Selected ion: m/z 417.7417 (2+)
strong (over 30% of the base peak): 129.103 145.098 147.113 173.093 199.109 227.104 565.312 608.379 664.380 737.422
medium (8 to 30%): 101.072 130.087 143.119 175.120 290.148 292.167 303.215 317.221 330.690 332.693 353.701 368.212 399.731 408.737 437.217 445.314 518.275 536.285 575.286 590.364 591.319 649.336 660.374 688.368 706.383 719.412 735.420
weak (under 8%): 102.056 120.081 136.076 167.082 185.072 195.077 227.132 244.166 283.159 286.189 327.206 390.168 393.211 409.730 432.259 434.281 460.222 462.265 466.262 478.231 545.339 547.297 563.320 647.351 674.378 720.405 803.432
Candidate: PEYKGLK, probability 99%
Modifications: none | Formula: C39H63N9O11 | Error: +5.0 ppm
Peak assignments:
ion	m/z
y1	147.11
y3	317.22
y4	445.31
y5	608.38
y6	737.42
b2	227.10
b3	390.17
b5	575.29
b6	688.37
y1-H2O	129.10
y1-NH3	130.09
y6-H2O	719.41
a2	199.11
a6	660.37
precursor-H2O²⁺	408.74
int. EYKG	478.23
immonium E	102.06
immonium Y	136.08

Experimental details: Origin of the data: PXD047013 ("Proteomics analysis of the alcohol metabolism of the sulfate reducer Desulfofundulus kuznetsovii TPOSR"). Sample: Desulfofundulus sp. TPOSR. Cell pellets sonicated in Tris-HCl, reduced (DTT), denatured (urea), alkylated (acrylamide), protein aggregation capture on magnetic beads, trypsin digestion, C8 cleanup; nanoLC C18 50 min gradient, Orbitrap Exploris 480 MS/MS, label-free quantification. Recorded for this sample: strain: TPOSR (DSM 110707); genome: GCF_011393055.1; material: cells; treatment: lactate (20 mM) as electron donor; time: mid-exponential phase. The proteins were cleaved with trypsin. Fragment spectra were generated by HCD and measured on Orbitrap Exploris 480.